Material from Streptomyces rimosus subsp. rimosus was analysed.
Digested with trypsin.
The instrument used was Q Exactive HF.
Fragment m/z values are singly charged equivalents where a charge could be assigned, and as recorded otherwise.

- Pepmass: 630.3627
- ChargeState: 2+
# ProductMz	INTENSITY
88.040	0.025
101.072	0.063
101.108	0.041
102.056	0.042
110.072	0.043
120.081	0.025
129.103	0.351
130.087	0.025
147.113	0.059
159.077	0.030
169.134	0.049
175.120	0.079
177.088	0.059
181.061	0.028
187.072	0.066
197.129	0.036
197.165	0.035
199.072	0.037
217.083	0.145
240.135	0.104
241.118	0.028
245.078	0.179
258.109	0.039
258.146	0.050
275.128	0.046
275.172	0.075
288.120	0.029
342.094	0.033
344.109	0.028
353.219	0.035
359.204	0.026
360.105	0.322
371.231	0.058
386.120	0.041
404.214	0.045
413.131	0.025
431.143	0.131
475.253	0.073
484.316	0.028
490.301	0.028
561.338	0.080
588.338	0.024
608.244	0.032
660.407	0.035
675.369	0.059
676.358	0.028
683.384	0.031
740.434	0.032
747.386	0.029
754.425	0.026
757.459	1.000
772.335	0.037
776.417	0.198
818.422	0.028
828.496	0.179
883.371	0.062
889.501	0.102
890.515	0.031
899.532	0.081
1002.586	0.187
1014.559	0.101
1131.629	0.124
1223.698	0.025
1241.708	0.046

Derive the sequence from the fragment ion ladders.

Precursor: m/z 630.3627; charge: 2+; neutral mass: 1258.711 Da.

The y ions, taken from the C-terminus, build up from water plus a proton (19.018):
y1 147.113: +128.095 = K
y(n) 275.172: +128.059 = maybe Q, or A + G; order not shown
y(n) 404.214: +129.042 = E
y(n) 475.253: +71.039 = A
y(n) 588.338: +113.085 = L/I
y(n) 675.369: +87.031 = S
y(n) 776.417: +101.048 = T
y(n) 889.501: +113.084 = L/I
y(n) 1002.586: +113.085 = L/I
y(n) 1131.629: +129.043 = E
Gap from the last y ion to MH+: 128.09 = K

Stepping through the b ions from the N-terminus, beginning from a proton (1.007):
b2 258.146: +257.139 = maybe E + K, or R + T; order not shown
b3 371.231: +113.085 = L/I
b4 484.316: +113.085 = L/I

What the steps support is KELLTSLAE(128.059 Da)K; they leave the rest open. Leu and Ile weigh the same, so both are written L.

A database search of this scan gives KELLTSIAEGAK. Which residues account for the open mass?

GA weighs 128.059, for the gap of 128.059.
Total: 1258.713 Da calculated, 1258.711 Da from the precursor.

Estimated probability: 99%
Matched peaks: a1 101.11, imm. E 102.06, y1-H2O 129.10, y1-NH3 130.09, y1 147.11, b2-H2O 240.14, b2-NH3 241.12, AEG internal 258.11, b2 258.15, y3 275.17, b3-H2O 353.22, b3 371.23, y4 404.21, y5 475.25, b4 484.32, y6 588.34, y7 675.37, y8 776.42, y9 889.50, y10 1002.59, y11 1131.63